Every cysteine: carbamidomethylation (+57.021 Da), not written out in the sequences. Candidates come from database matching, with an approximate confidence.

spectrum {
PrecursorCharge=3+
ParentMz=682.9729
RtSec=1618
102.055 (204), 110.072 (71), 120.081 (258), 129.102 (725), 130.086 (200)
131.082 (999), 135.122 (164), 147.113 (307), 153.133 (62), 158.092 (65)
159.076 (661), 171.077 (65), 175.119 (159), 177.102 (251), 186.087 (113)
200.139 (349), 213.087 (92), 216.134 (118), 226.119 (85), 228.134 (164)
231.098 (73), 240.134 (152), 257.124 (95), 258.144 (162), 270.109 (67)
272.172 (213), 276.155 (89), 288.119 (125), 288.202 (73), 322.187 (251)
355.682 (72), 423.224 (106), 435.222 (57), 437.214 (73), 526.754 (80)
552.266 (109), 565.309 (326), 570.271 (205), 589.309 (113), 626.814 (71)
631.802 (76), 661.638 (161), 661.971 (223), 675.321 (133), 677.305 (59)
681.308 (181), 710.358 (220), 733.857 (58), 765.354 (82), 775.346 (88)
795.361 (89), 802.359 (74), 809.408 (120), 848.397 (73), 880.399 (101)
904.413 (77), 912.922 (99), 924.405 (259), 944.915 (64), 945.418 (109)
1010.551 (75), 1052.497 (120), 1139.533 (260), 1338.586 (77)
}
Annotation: 102.055 = imm E | 120.081 = imm F | 129.102 = y(1)-18 | 130.086 = y(1)-17 | 131.082 = a(2) | 147.113 = y(1) | 159.076 = b(2) | 258.144 = y(2)-18 | 270.109 = b(3)-18 | 276.155 = y(2) | 288.119 = b(3) | 423.224 = y(3) | 552.266 = y(4) | 661.638 = p-64(3+) | 661.971 = p-64(3+)+i | 681.308 = y(5) | 765.354 = y(12)(2+) | 775.346 = b(7) | 809.408 = y(6) | 848.397 = y(14)-64(2+) | 880.399 = y(14)(2+) | 912.922 = y(15)-64(2+) | 944.915 = y(15)(2+) | 945.418 = y(15)(2+)+i
Suggested sequence: SAETEKEMANM[Oxidation]KEEFEK (confidence 0.60); or SAETEKEM[Oxidation]ANMKEEFEK (confidence 0.40)
Localization is not certain.
Taxon: Mus musculus

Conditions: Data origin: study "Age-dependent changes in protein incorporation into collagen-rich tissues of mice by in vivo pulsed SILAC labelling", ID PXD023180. The sample material stems from Mus musculus. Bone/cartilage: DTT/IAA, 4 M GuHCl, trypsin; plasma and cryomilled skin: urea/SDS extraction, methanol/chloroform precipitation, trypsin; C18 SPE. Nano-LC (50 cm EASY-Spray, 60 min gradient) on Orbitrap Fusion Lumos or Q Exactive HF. Conditions of this sample: treatment: pulsed SILAC heavy lysine diet. Digest: trypsin. Note that fragmentation was by HCD.